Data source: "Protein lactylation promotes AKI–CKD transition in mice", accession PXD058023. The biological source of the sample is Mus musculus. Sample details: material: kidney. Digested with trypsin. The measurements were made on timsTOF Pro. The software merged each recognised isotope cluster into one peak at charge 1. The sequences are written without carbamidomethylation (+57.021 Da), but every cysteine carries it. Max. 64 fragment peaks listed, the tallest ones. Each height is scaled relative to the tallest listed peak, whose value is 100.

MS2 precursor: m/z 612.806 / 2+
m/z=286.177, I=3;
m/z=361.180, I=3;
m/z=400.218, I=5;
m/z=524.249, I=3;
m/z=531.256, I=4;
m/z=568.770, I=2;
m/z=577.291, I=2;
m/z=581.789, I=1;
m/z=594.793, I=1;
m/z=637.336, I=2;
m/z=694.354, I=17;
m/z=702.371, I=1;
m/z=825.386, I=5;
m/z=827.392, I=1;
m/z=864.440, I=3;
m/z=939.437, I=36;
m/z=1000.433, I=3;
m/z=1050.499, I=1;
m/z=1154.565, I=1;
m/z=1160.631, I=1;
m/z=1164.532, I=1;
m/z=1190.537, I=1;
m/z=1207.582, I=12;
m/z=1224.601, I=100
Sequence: AK(+86.04)NMGLYGER (0.90)
Modified residues: hydroxyisobutyrylation on K2 | Share of listed intensity explained: 88% | Backbone bonds with an ion: 8 of 9 | Protein's organism: Mus musculus | Cleavage: one end was not made by the enzyme
Ion assignments:
361.180: y3
524.249: y4
637.336: y5
694.354: y6
825.386: y7
939.437: y8
577.291: y9++
286.177: b2
400.218: b3
531.256: b4
864.440: b7
1050.499: b9
568.770: y9-NH3++
1224.601: precursor